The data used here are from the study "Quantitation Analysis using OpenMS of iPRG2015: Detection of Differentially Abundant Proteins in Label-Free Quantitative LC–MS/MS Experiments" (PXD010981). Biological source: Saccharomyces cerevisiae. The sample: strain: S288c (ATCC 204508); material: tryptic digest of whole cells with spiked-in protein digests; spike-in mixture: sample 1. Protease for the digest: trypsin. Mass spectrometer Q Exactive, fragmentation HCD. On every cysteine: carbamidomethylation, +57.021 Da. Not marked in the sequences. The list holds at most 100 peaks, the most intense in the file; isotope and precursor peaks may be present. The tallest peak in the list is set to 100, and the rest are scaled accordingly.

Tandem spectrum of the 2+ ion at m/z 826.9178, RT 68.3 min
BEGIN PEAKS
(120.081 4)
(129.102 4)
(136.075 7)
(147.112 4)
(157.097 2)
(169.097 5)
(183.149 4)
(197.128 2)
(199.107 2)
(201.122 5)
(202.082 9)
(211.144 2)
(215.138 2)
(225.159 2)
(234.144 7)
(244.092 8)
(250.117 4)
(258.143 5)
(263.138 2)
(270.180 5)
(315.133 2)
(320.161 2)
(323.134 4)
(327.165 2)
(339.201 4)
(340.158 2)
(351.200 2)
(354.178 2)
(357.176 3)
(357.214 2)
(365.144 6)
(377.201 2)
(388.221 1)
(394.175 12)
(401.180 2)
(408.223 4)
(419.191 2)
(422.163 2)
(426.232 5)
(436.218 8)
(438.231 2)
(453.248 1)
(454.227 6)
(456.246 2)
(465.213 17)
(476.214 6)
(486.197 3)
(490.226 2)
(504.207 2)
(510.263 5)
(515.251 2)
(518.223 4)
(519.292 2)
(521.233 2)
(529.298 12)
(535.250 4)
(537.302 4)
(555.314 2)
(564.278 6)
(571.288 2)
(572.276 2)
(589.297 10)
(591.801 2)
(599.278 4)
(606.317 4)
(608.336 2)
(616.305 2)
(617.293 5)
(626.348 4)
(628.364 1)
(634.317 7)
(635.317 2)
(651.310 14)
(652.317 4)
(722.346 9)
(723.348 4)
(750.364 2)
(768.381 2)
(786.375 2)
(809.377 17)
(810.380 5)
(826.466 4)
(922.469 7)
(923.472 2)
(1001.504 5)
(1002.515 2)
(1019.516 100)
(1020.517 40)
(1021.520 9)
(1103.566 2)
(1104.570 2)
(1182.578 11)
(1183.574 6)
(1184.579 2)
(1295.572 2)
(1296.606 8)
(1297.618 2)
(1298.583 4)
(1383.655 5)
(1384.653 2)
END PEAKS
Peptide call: VGLSNYPLSASVACSK (almost certain, 99%)
Modified residues: only the fixed ones
Chemical formula: C71H117N19O24S
Calculated mass: 1651.8240 Da
Precursor error: -1.8 ppm
Matched intensity: 69%
Backbone bonds with an ion: 14 of 15
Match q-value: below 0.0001
Observed mass: 1651.821 Da
Order taken from the database: V1-G2
What each peak is: 129.102 a2 | 136.075 immonium Y | 147.112 y1 | 157.097 b2 | 183.149 int(PL-CO) | 201.122 int(LS) | 202.082 int(SN) | 211.144 int(PL) | 234.144 y2 | 258.143 int(GLS) | 270.180 b3 | 339.201 b4-H2O | 357.214 b4 | 365.144 int(SNY) | 394.175 y3 | 453.248 b5-H2O | 454.227 b5-NH3 | 456.246 int(PLSAS) | 465.213 y4 | 510.263 y10++ | 555.314 int(PLSASV) | 564.278 y5 | 616.305 b6-H2O | 617.293 b6-NH3 | 634.317 b6 | 635.317 b6 isotope | 651.310 y6 | 652.317 y6 isotope | 722.346 y7 | 723.348 y7 isotope | 768.381 y15-H2O++ | 809.377 y8 | 810.380 y8 isotope | 922.469 y9 | 923.472 y9 isotope | 1001.504 y10-H2O | 1002.515 y10-H2O isotope | 1019.516 y10 | 1020.517 y10 isotope | 1021.520 y10 2nd isotope | 1182.578 y11 | 1183.574 y11 isotope | 1184.579 y11 2nd isotope | 1383.655 y13 | 1384.653 y13 isotope